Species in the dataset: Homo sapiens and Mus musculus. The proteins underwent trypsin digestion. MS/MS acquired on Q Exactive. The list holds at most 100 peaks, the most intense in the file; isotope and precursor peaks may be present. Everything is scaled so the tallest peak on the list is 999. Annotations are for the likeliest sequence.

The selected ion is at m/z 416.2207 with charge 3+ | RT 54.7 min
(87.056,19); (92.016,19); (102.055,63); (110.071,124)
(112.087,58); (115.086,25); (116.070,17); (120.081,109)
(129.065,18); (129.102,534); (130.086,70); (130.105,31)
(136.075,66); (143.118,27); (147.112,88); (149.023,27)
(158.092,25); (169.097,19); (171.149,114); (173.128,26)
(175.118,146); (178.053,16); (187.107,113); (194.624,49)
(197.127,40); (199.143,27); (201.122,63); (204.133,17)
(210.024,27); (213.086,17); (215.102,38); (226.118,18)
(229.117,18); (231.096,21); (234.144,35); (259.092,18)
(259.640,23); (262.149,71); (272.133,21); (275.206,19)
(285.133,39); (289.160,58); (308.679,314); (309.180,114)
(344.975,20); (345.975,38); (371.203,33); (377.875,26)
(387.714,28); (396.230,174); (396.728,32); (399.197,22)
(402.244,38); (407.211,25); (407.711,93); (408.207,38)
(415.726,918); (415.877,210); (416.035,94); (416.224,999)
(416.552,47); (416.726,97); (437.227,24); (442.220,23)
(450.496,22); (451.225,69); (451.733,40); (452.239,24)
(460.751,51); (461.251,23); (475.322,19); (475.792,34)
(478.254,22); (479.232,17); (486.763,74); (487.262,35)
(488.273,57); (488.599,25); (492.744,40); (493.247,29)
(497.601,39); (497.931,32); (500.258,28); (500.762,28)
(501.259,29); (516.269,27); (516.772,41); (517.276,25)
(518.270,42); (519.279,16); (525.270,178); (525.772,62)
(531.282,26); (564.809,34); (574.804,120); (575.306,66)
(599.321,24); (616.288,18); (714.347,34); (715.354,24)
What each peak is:
  147.11 y1+ +K
  234.14 y2+ +S
  371.20 y3+ +H
  518.27 y4+ +F
  259.64 y4++
  516.77 y9++
  377.88 y10+++ +V
  215.10 b2+ +DV
  616.29 b6+
  129.10 y1-H2O+
  130.09 y1-NH3+
  500.26 y4-H2O+
  187.11 a2+
  102.06 immonium E
  110.07 immonium H
  120.08 immonium F
  130.11 y1-H2O+ 13C
  517.28 y9++ 13C
Candidates: {"DVKGESLFHSK": "almost certain"}
Modifications: none
Chemical formula: C55H87N15O18
Monoisotopic mass: 1245.6354 Da
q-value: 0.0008
Source protein: Epithelial cell adhesion molecule (EPCAM, P16422)
Position in protein: 219-229
Residues the ladder does not order: K3-S6